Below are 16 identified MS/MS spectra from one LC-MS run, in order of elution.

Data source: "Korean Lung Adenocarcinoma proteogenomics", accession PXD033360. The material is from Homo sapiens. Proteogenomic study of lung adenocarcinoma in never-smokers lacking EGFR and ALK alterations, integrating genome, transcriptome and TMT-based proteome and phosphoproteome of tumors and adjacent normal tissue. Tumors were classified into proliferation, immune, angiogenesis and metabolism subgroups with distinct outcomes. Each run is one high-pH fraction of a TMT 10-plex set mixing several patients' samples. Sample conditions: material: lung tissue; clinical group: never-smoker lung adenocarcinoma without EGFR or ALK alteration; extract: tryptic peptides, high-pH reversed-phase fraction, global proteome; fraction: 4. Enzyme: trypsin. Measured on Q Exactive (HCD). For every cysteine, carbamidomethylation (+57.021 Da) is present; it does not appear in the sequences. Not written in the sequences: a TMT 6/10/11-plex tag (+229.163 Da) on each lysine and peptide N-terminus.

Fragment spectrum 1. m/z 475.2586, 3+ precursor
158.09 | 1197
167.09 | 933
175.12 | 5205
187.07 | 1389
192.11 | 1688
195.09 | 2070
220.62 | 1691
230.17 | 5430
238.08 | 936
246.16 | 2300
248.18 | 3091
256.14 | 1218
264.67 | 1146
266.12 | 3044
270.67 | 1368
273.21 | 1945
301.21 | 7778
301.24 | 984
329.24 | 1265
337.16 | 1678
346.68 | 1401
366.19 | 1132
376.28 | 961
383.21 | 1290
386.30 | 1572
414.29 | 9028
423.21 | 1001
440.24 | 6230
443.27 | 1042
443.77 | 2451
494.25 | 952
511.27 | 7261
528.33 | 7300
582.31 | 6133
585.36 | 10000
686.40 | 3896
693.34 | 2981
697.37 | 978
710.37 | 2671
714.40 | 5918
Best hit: ALNGEQAAGHAR, confident, 99%
Species: Homo sapiens | Order taken from the database: none
Peak annotations: 175.12 [y1 +R], 246.16 [y2 +A], 383.21 [y3 +H], 192.11 [y3++], 440.24 [y4 +G], 220.62 [y4++], 511.27 [y5 +A], 256.14 [y5++], 582.31 [y6 +A], 710.37 [y7 +Q], 301.21 [b1 +A], 414.29 [b2 +L], 528.33 [b3 +N], 585.36 [b4 +G], 714.40 [b5 +E], 158.09 [y1-NH3], 366.19 [y3-NH3], 423.21 [y4-NH3], 494.25 [y5-NH3], 693.34 [y7-NH3], 697.37 [b5-NH3], 273.21 [a1], 386.30 [a2], 686.40 [a5], 167.09 [int(GH-CO)], 187.07 [int(GE)], 195.09 [int(GH)], 266.12 [int(AGH)], 337.16 [int(AAGH)], 230.17 [intact tag]

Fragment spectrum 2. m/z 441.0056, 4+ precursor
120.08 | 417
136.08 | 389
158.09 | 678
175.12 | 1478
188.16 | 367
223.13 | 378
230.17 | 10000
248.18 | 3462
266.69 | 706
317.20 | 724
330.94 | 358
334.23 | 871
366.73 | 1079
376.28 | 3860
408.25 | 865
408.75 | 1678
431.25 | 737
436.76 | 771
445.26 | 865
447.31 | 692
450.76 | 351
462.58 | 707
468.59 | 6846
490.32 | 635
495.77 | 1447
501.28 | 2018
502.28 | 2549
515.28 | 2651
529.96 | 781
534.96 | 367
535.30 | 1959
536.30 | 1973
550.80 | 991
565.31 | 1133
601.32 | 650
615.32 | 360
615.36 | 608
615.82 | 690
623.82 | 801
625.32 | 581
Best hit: SQGLREEAERK, confident, 99%
Species: Homo sapiens | Order taken from the database: none
Peak annotations: 376.28 [y1 +K], 266.69 [y2++ +R], 366.73 [y4++ +AE], 431.25 [y5++ +E], 495.77 [y6++ +E], 317.20 [b1 +S], 445.26 [b2 +Q], 502.28 [b3 +G], 615.36 [b4 +L], 450.76 [b6++ +RE], 515.28 [b7++ +E], 550.80 [b8++ +A], 615.32 [b9++ +E], 462.58 [b10+++ +R], 565.31 [y7-NH3++], 230.17 [intact tag]

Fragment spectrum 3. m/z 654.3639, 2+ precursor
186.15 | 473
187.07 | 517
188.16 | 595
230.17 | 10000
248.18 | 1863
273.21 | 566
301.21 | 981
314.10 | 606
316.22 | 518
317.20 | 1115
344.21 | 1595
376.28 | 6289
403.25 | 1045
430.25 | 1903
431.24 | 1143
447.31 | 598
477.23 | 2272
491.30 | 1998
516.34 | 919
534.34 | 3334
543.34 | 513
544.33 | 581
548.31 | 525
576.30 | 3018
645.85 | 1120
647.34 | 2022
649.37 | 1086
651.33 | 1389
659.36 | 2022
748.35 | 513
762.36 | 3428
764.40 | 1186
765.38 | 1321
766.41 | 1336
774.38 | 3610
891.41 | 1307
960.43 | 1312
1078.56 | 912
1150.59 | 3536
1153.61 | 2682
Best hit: NSLDDSAK, confident, 99%
Species: Homo sapiens | Order taken from the database: none
Peak annotations: 376.28 [y1 +K], 447.31 [y2 +A], 534.34 [y3 +S], 649.37 [y4 +D], 764.40 [y5 +D], 344.21 [b1 +N], 431.24 [b2 +S], 544.33 [b3 +L], 659.36 [b4 +D], 774.38 [b5 +D], 316.22 [a1], 403.25 [a2], 516.34 [a3], 645.85 [precursor-NH3++], 230.17 [intact tag]

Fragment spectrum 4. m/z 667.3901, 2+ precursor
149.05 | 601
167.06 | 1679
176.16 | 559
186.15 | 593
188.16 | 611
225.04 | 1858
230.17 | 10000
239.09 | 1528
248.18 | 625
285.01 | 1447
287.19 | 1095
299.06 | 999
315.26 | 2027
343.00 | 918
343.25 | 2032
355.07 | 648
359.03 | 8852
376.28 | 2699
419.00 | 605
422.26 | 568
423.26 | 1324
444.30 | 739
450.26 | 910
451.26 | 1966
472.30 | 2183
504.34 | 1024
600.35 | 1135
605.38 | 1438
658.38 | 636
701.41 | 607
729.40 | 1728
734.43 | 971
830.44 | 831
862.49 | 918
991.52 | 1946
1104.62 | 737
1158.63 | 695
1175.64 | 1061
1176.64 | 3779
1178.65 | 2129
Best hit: IEQETQK, confident, 99%
Species: Homo sapiens | Order taken from the database: none
Peak annotations: 376.28 [y1 +K], 504.34 [y2 +Q], 605.38 [y3 +T], 734.43 [y4 +E], 862.49 [y5 +Q], 991.52 [y6 +E], 343.25 [b1 +I], 472.30 [b2 +E], 600.35 [b3 +Q], 729.40 [b4 +E], 830.44 [b5 +T], 315.26 [a1], 444.30 [a2], 701.41 [a4], 658.38 [precursor-H2O++], 230.17 [intact tag]

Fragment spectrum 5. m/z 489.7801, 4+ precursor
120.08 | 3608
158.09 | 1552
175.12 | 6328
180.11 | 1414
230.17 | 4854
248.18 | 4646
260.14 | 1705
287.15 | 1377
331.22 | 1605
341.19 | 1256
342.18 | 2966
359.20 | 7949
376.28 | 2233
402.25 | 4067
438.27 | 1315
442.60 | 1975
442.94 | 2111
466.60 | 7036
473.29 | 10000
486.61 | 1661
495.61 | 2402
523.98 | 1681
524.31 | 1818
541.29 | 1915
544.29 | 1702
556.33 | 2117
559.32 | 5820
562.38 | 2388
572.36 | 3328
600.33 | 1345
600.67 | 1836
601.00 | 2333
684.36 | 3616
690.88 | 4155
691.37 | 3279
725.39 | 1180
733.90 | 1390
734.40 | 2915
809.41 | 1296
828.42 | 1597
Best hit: TAAVFRPRPGDSLPSR, confident, 99%
Species: Homo sapiens | Order taken from the database: F5-R6, P7-R8, P9-D11, P14-S15
Peak annotations: 175.12 [y1 +R], 359.20 [y3 +PS], 180.11 [y3++], 559.32 [y5 +SL], 828.42 [y8 +PGD], 541.29 [y10++ +PR], 331.22 [b1 +T], 402.25 [b2 +A], 473.29 [b3 +A], 572.36 [b4 +V], 438.27 [b6++ +FR], 466.60 [b11+++], 495.61 [b12+++ +S], 158.09 [y1-NH3], 341.19 [y3-H2O], 342.18 [y3-NH3], 684.36 [y12-NH3++], 556.33 [b8-NH3++], 690.88 [b11-NH3++], 733.90 [b12-H2O++], 734.40 [b12-NH3++], 120.08 [immonium F], 230.17 [intact tag]

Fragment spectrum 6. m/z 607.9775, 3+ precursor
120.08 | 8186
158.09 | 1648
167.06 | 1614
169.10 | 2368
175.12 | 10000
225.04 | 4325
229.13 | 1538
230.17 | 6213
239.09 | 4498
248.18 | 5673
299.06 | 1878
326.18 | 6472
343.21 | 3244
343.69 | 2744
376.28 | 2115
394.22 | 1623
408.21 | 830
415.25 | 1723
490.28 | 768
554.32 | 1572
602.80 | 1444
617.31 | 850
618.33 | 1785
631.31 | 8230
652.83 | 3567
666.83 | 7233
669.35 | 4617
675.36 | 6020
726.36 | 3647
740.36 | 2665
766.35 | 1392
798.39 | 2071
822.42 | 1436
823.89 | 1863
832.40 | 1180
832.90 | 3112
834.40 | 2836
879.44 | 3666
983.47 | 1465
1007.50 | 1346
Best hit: GGARDEQGFGGAFPAR, confident, 99%
Species: Homo sapiens | Order taken from the database: G1-A3, R4-D5, P14-A15
Peak annotations: 175.12 [y1 +R], 343.21 [y3 +PA], 490.28 [y4 +F], 618.33 [y6 +GA], 675.36 [y7 +G], 822.42 [y8 +F], 879.44 [y9 +G], 1007.50 [y10 +Q], 415.25 [b3 +GGA], 343.69 [b5++ +RD], 408.21 [b6++ +E], 602.80 [b10++], 631.31 [b11++ +G], 666.83 [b12++ +A], 740.36 [b13++ +F], 158.09 [y1-NH3], 229.13 [y2-NH3], 326.18 [y3-NH3], 554.32 [b4-NH3], 669.35 [b5-NH3], 798.39 [b6-NH3], 983.47 [b8-NH3], 169.10 [int(PA)], 120.08 [immonium F], 230.17 [intact tag]

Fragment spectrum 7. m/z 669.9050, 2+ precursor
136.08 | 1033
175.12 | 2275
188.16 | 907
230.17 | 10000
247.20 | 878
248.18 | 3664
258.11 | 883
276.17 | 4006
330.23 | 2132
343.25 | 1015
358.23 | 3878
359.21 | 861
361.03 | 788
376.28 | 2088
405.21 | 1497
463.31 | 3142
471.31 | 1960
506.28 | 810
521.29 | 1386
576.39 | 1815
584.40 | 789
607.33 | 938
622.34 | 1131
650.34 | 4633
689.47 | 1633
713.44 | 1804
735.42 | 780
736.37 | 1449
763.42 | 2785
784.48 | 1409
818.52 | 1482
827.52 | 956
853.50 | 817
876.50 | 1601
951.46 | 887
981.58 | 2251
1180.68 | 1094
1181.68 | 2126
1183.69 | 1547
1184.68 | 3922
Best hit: QYELLSK, confident, 99%
Species: Homo sapiens | Order taken from the database: none
Peak annotations: 376.28 [y1 +K], 463.31 [y2 +S], 576.39 [y3 +L], 689.47 [y4 +L], 818.52 [y5 +E], 981.58 [y6 +Y], 358.23 [b1 +Q], 521.29 [b2 +Y], 650.34 [b3 +E], 763.42 [b4 +L], 876.50 [b5 +L], 330.23 [a1], 622.34 [a3], 735.42 [a4], 136.08 [immonium Y], 230.17 [intact tag]

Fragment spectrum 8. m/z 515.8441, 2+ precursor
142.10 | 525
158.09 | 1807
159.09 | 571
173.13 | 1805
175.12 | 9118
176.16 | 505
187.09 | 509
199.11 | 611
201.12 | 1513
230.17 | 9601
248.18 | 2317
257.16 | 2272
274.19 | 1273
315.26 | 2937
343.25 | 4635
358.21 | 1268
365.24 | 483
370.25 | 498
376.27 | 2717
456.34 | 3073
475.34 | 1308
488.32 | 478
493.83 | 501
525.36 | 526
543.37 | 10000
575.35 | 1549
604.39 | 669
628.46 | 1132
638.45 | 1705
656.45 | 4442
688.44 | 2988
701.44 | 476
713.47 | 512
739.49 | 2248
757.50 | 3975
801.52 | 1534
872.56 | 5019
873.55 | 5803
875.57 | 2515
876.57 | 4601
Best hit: LLSITVR, confident, 99%
Species: Homo sapiens | Order taken from the database: none
Peak annotations: 175.12 [y1 +R], 274.19 [y2 +V], 488.32 [y4 +IT], 575.35 [y5 +S], 688.44 [y6 +L], 343.25 [b1 +L], 456.34 [b2 +L], 543.37 [b3 +S], 656.45 [b4 +I], 757.50 [b5 +T], 158.09 [y1-NH3], 257.16 [y2-NH3], 358.21 [y3-NH3], 525.36 [b3-H2O], 638.45 [b4-H2O], 739.49 [b5-H2O], 315.26 [a1], 628.46 [a4], 173.13 [int(LS-CO)], 201.12 [int(LS)], 230.17 [intact tag]

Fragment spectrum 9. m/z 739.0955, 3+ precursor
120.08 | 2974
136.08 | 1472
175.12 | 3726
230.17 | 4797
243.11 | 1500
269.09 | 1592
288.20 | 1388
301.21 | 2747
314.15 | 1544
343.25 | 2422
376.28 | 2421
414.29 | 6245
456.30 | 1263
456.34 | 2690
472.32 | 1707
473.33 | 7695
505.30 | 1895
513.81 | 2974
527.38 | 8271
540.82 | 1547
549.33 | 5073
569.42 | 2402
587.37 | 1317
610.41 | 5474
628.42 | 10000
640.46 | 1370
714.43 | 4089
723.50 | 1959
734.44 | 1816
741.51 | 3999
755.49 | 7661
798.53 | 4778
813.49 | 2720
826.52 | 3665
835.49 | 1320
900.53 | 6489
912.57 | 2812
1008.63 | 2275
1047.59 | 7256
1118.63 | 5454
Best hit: ALITLGNNAAFSVNQAIIR, confident, 99%
Species: Homo sapiens | Order taken from the database: N8-A9, N14-Q15, A16-I17
Peak annotations: 175.12 [y1 +R], 288.20 [y2 +I], 472.32 [y4 +AI], 714.43 [y6 +NQ], 813.49 [y7 +V], 900.53 [y8 +S], 1047.59 [y9 +F], 1118.63 [y10 +A], 301.21 [b1 +A], 414.29 [b2 +L], 527.38 [b3 +I], 628.42 [b4 +T], 741.51 [b5 +L], 798.53 [b6 +G], 912.57 [b7 +N], 610.41 [b4-H2O], 723.50 [b5-H2O], 243.11 [int(NQ)], 314.15 [int(NQA)], 120.08 [immonium F], 230.17 [intact tag]

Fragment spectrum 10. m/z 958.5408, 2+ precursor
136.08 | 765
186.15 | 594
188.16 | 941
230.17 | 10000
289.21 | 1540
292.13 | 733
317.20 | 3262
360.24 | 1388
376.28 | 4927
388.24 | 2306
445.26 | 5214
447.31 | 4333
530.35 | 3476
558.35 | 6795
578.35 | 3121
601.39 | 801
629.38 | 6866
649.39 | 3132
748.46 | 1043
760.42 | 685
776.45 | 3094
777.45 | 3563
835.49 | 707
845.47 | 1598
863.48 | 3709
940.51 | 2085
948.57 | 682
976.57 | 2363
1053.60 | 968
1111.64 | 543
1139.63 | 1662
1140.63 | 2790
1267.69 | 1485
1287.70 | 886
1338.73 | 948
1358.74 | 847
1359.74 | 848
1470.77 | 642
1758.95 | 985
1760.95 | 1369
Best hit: SAGLAFSLYQAMAK, confident, 99%
Species: Homo sapiens | Order taken from the database: none
Peak annotations: 376.28 [y1 +K], 447.31 [y2 +A], 578.35 [y3 +M], 649.39 [y4 +A], 777.45 [y5 +Q], 940.51 [y6 +Y], 1053.60 [y7 +L], 1140.63 [y8 +S], 1287.70 [y9 +F], 1358.74 [y10 +A], 317.20 [b1 +S], 388.24 [b2 +A], 445.26 [b3 +G], 558.35 [b4 +L], 629.38 [b5 +A], 776.45 [b6 +F], 863.48 [b7 +S], 976.57 [b8 +L], 1139.63 [b9 +Y], 1267.69 [b10 +Q], 1338.73 [b11 +A], 760.42 [y5-NH3], 845.47 [b7-H2O], 289.21 [a1], 360.24 [a2], 530.35 [a4], 601.39 [a5], 748.46 [a6], 835.49 [a7], 948.57 [a8], 1111.64 [a9], 292.13 [int(YQ)], 136.08 [immonium Y], 230.17 [intact tag], 1359.74 [y10 isotope]

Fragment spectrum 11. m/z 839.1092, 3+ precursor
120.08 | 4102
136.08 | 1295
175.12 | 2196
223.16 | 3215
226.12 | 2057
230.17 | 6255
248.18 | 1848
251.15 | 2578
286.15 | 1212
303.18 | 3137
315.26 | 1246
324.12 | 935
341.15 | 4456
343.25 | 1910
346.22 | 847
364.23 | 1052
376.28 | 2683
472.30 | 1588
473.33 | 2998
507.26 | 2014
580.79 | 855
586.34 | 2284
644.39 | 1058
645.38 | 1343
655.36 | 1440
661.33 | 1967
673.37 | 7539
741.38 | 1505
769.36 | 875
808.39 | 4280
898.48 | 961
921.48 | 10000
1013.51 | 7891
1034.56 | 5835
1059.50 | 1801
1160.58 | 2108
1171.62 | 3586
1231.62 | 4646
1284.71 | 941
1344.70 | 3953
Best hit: IENSPQDFALHIIFATGEQR, confident, 99%
Species: Homo sapiens | Order taken from the database: P5-Q6, A15-E18
Peak annotations: 175.12 [y1 +R], 303.18 [y2 +Q], 661.33 [y6], 808.39 [y7 +F], 921.48 [y8 +I], 1034.56 [y9 +I], 1171.62 [y10 +H], 1284.71 [y11 +L], 343.25 [b1 +I], 472.30 [b2 +E], 586.34 [b3 +N], 673.37 [b4 +S], 898.48 [b6 +PQ], 1013.51 [b7 +D], 1160.58 [b8 +F], 1231.62 [b9 +A], 1344.70 [b10 +L], 741.38 [b11++ +H], 286.15 [y2-NH3], 655.36 [b4-H2O], 315.26 [a1], 645.38 [a4], 223.16 [int(LH-CO)], 226.12 [int(PQ)], 251.15 [int(LH)], 341.15 [int(PQD)], 364.23 [int(LHI)], 120.08 [immonium F], 230.17 [intact tag]

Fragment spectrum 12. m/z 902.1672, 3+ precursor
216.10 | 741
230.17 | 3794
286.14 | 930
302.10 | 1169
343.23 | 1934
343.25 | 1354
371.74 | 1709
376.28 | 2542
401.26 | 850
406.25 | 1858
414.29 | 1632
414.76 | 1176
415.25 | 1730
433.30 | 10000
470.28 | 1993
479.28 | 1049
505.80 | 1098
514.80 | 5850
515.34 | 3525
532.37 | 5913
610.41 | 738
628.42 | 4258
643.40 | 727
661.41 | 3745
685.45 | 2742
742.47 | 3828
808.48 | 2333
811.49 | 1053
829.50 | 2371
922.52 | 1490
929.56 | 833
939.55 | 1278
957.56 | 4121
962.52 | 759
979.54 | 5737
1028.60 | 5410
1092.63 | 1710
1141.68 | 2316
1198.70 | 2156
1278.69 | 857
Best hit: LATLGGSQALGLDGEIGNFEVGK, confident, 99%
Species: Homo sapiens | Order taken from the database: L12-D13, G14-E15
Peak annotations: 376.28 [y1 +K], 433.30 [y2 +G], 532.37 [y3 +V], 661.41 [y4 +E], 808.48 [y5 +F], 922.52 [y6 +N], 979.54 [y7 +G], 1092.63 [y8 +I], 1278.69 [y10 +GE], 343.25 [b1 +L], 414.29 [b2 +A], 515.34 [b3 +T], 628.42 [b4 +L], 685.45 [b5 +G], 742.47 [b6 +G], 829.50 [b7 +S], 957.56 [b8 +Q], 1028.60 [b9 +A], 1141.68 [b10 +L], 1198.70 [b11 +G], 643.40 [y4-H2O], 962.52 [y7-NH3], 610.41 [b4-H2O], 811.49 [b7-H2O], 939.55 [b8-H2O], 929.56 [a8], 216.10 [int(SQ)], 286.14 [int(GLD)], 302.10 [int(DGE)], 230.17 [intact tag]

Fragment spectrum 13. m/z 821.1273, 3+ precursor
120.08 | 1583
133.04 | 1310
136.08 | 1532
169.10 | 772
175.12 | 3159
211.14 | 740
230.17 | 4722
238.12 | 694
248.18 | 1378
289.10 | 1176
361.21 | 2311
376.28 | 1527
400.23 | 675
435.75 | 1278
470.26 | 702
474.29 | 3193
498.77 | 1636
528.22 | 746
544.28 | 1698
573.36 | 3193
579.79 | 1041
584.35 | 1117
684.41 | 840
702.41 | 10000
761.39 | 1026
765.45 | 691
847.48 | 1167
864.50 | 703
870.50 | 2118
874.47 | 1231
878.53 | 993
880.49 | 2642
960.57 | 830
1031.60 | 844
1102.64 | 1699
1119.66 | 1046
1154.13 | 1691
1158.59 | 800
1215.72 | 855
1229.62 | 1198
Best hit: MLVEPACGAALAAIYSGLLRR, confident, 99%
Species: Homo sapiens | Order taken from the database: P5-A6, C7-A9, A12-I14, Y15-R20
Peak annotations: 175.12 [y1 +R], 864.50 [y7], 1119.66 [y10 +AAI], 880.49 [y17++], 361.21 [b1 +M], 474.29 [b2 +L], 573.36 [b3 +V], 702.41 [b4 +E], 870.50 [b6 +PA], 1158.59 [b9 +CGA], 1229.62 [b10 +A], 684.41 [y6-NH3], 847.48 [y7-NH3], 960.57 [y8-NH3], 1031.60 [y9-NH3], 1102.64 [y10-NH3], 1215.72 [y11-NH3], 169.10 [int(PA)], 289.10 [int(ACG)], 528.22 [int(PACGAA)], 133.04 [immonium C(cam)], 136.08 [immonium Y], 230.17 [intact tag]

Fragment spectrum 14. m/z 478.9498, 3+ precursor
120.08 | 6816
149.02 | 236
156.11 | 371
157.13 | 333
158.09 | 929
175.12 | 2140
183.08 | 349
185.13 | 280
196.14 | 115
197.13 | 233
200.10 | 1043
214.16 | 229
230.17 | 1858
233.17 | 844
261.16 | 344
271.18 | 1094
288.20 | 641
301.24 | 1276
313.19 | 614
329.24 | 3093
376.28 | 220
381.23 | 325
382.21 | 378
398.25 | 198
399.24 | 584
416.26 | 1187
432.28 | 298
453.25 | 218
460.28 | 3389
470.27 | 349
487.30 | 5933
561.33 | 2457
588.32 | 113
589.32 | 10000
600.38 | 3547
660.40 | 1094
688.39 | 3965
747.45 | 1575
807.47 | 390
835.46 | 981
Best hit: VMEVFLAQLR, confident, 99%
Species: Homo sapiens | Order taken from the database: none
Peak annotations: 175.12 [y1 +R], 288.20 [y2 +L], 416.26 [y3 +Q], 487.30 [y4 +A], 600.38 [y5 +L], 747.45 [y6 +F], 329.24 [b1 +V], 460.28 [b2 +M], 589.32 [b3 +E], 688.39 [b4 +V], 835.46 [b5 +F], 158.09 [y1-NH3], 271.18 [y2-NH3], 398.25 [y3-H2O], 399.24 [y3-NH3], 470.27 [y4-NH3], 301.24 [a1], 432.28 [a2], 561.33 [a3], 660.40 [a4], 807.47 [a5], 157.13 [int(LA-CO)], 185.13 [int(LA)], 200.10 [int(AQ)], 233.17 [int(FL-CO)], 261.16 [int(FL)], 313.19 [int(LAQ)], 120.08 [immonium F], 230.17 [intact tag]

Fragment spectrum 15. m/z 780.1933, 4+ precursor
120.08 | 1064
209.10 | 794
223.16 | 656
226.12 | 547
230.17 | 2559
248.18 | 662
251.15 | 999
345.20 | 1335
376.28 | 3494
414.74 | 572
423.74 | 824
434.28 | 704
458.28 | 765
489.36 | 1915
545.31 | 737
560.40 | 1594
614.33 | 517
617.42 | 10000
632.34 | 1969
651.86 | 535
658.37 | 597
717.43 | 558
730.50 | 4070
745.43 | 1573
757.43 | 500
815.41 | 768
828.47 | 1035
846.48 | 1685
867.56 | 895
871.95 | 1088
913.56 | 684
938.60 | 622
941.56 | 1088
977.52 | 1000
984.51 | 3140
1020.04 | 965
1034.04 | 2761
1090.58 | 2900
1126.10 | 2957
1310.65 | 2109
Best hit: DISSITMFADYRLPQVLAHLGALK, confident, 99%
Species: Homo sapiens | Order taken from the database: F8-D10, Y11-R12, P14-Q15
Peak annotations: 376.28 [y1 +K], 489.36 [y2 +L], 560.40 [y3 +A], 617.42 [y4 +G], 730.50 [y5 +L], 867.56 [y6 +H], 434.28 [y6++], 938.60 [y7 +A], 345.20 [b1 +D], 458.28 [b2 +I], 545.31 [b3 +S], 632.34 [b4 +S], 745.43 [b5 +I], 846.48 [b6 +T], 977.52 [b7 +M], 1310.65 [b10 +FAD], 815.41 [b12++ +YR], 871.95 [b13++ +L], 984.51 [b15++ +PQ], 1034.04 [b16++ +V], 1090.58 [b17++ +L], 1126.10 [b18++ +A], 614.33 [b4-H2O], 828.47 [b6-H2O], 717.43 [a5], 209.10 [int(AH)], 223.16 [int(HL-CO)], 226.12 [int(PQ)], 251.15 [int(HL)], 120.08 [immonium F], 230.17 [intact tag]

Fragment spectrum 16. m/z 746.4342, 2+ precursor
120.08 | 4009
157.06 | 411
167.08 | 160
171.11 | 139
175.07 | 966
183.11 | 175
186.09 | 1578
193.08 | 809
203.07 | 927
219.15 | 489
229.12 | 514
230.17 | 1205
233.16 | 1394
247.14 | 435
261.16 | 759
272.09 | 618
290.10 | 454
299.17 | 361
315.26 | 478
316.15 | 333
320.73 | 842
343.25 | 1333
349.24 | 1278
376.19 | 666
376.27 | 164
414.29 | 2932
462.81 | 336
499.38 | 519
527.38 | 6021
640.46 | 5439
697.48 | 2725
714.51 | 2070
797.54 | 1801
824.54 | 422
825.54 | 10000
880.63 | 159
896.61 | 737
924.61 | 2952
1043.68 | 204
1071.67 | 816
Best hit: LALLGQVFLDSS, confident, 99%
Species: Homo sapiens | Order taken from the database: L9-D10
Peak annotations: 193.08 [y2 +SS], 343.25 [b1 +L], 414.29 [b2 +A], 527.38 [b3 +L], 640.46 [b4 +L], 697.48 [b5 +G], 825.54 [b6 +Q], 924.61 [b7 +V], 1071.67 [b8 +F], 175.07 [y2-H2O], 290.10 [y3-H2O], 315.26 [a1], 499.38 [a3], 797.54 [a6], 896.61 [a7], 1043.68 [a8], 171.11 [int(LG)], 186.09 [int(GQ)], 203.07 [int(DS)], 219.15 [int(VF-CO)], 229.12 [int(LD)], 233.16 [int(FL-CO)], 247.14 [int(VF)], 261.16 [int(FL)], 299.17 [int(LGQ)], 316.15 [int(LDS)], 376.19 [int(FLD)], 120.08 [immonium F], 230.17 [intact tag]